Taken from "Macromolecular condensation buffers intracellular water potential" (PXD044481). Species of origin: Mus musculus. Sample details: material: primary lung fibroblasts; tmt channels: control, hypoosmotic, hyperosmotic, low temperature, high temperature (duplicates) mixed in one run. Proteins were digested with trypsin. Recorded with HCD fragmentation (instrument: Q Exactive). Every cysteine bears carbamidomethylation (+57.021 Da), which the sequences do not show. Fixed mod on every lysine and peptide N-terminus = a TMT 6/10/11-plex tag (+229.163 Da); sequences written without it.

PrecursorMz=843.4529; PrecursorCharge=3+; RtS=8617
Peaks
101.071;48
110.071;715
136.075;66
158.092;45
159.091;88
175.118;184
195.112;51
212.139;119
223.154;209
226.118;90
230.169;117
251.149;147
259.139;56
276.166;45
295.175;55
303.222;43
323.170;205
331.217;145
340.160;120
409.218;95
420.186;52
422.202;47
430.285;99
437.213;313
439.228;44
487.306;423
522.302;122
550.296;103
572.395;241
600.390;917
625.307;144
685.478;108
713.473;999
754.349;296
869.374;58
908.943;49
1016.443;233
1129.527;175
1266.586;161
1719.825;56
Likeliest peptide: TVGLLPPQNIHIFDEWYTR
How sure: 99%
Molecular formula: C116[13C]4H179N28[15N]O31
Calculated mass: 2527.3426 Da
Precursor mass error: -2.3 ppm
Matched intensity: 92%
Backbone bonds with an ion: 14 of 18
Protein: Collagen alpha-1(XII) chain (Col12a1, Q60847)
Residues: 2115-2133
Organism: Mus musculus
Observed mass: 2527.337 Da
Stretches of unproven order: P6-I10
Peak labels:
* 101.071 = imm(Q)
* 110.071 = imm(H)
* 136.075 = imm(Y)
* 158.092 = y1-NH3
* 159.091 = imm(W)
* 175.118 = y1
* 195.112 = int. PP
* 223.154 = int. IH-CO
* 226.118 = int. PQ
* 230.169 = tag ion
* 251.149 = int. IH
* 259.139 = y2-NH3
* 276.166 = y2
* 303.222 = a1
* 323.170 = int. PPQ
* 331.217 = b1
* 340.160 = int. PQN
* 422.202 = y3-NH3
* 430.285 = b2
* 437.213 = int. PPQN
* 439.228 = y3
* 487.306 = b3
* 550.296 = int. PPQNI
* 572.395 = a4
* 600.390 = b4
* 625.307 = y4
* 685.478 = a5
* 713.473 = b5
* 754.349 = y5
* 869.374 = y6
* 1016.443 = y7
* 1129.527 = y8
* 1266.586 = y9